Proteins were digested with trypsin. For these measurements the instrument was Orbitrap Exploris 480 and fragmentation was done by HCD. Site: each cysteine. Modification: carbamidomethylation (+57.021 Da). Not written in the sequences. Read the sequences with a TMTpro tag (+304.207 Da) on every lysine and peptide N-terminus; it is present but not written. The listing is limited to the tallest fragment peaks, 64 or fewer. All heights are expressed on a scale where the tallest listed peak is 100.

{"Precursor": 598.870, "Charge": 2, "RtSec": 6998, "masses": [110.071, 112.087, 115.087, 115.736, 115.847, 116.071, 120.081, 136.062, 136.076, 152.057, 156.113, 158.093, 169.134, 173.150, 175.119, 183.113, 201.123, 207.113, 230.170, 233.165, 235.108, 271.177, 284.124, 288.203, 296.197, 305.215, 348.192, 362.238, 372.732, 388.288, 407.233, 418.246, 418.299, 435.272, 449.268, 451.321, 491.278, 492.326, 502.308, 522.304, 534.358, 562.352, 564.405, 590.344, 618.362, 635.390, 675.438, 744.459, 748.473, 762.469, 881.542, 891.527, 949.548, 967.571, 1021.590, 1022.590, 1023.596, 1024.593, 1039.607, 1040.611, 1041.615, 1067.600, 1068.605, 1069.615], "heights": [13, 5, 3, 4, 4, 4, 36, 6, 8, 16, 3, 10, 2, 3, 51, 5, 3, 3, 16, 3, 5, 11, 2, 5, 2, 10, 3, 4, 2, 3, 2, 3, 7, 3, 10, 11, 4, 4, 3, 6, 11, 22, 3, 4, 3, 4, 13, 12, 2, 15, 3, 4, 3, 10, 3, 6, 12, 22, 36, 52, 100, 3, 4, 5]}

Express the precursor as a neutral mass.
Neutral mass = 2 × (m/z − 1.00728) = 1195.725 Da.

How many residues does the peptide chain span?
The peptide is 8 residues long.

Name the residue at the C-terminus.
Arginine, i.e. R.

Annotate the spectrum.
175.12	y1
288.20	y2
435.27	y3
522.30	y4
635.39	y5
748.47	y6
362.24	b1
449.27	b2
562.35	b3
675.44	b4
762.47	b5
158.09	y1-NH3
271.18	y2-NH3
418.25	y3-NH3
618.36	y5-NH3
744.46	b5-H2O
891.53	b6-H2O
534.36	a3
348.19	int. LSF
112.09	immonium R-NH3
120.08	immonium F
305.22	whole tag

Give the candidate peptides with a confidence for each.
GSILSFLR
Reliability: almost certain, 99%

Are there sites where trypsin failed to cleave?
No missed cleavages.

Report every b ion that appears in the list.
b1, b2, b3, b4 and b5.

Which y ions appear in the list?
y1, y2, y3, y4, y5 and y6.

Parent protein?
Nardilysin (NRDC, O43847), residues 471 to 478.